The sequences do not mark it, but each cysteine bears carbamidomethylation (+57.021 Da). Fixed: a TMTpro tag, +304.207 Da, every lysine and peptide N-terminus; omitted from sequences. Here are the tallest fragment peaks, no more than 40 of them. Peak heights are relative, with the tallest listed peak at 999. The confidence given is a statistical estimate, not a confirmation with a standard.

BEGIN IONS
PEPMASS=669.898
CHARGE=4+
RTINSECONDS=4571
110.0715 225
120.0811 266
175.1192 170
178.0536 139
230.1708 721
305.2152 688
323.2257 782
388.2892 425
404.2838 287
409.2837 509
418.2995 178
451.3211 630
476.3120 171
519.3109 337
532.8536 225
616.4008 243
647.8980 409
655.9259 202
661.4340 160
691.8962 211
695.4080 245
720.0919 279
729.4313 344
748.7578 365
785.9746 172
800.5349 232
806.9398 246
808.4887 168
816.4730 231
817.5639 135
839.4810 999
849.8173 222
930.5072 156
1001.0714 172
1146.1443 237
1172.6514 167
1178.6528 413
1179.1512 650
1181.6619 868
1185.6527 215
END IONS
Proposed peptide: VDKITEYLCEPLRK (prob. 99%)
Modified residues: only the fixed ones
Calculated mass: 2675.5502 Da
Matched intensity: 37%
Bonds covered: 9 of 13
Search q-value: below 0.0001
Order not shown by the fragments: T5-E6, C9-E10, P11-R13
Fragment ions: 305.2152 is whole tag, 404.2838 is b1, 409.2837 is y4++, 451.3211 is y1, 476.3120 is b3++, 519.3109 is b2, 532.8536 is b4++, 647.8980 is b6++, 691.8962 is y8++, 720.0919 is y12+++, 729.4313 is b7++, 785.9746 is b8++, 800.5349 is y4-NH3, 806.9398 is y10++, 817.5639 is y4, 930.5072 is b10++

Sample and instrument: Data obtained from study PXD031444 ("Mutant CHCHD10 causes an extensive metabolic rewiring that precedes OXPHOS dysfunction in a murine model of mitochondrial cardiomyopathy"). Sampled organism(s): Mus musculus. Conditions of this sample: material: heart. The protein sample was treated with trypsin for digestion. Setup: Orbitrap Fusion Lumos, HCD.